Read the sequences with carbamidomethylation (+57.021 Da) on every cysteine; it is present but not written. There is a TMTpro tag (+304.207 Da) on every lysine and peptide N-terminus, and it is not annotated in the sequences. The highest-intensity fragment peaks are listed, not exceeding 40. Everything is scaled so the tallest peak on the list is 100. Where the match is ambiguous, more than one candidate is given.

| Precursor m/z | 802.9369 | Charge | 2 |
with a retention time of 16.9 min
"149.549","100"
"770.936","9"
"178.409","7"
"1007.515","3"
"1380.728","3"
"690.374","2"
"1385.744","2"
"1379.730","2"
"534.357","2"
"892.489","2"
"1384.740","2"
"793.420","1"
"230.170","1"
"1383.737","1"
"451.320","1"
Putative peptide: NCTLVDM[Oxidation]K
Match probability: 0.90
Modifications: oxidation on M7; Elemental formula: C55[13C]14H119N13[15N]4O21S2; Error: +2.1 ppm; Share of listed intensity explained: 13%; Backbone bonds with an ion: 4 of 7; Protein match: Bifunctional phosphoribosylaminoimidazole carboxylase/phosphoribosylaminoimidazole succinocarboxamide synthetase (PAICS, P22234); Species: Homo sapiens; Cleavage: one end was not made by the enzyme; Residues the ladder does not order: N1-L4
Labelled peaks:
- y1, 451.320
- y2-CH4SO, 534.357
- prec-CH4SO++, 770.936
- b4, 793.420
- b5, 892.489
- b6, 1007.515

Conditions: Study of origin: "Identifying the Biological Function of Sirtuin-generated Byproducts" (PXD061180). Derived from Homo sapiens. The sample: strain: HCT116; material: cell lysate; extract: soluble fraction after 48-58 °C heat gradient; multiplexed treatments: water control, O-acetyl-ADP-ribose, ADP-ribose, nicotinamide, NAD, AMP (1 mM each). Enzyme: trypsin. Fragmentation was carried out by HCD, with Orbitrap Fusion Lumos as the instrument.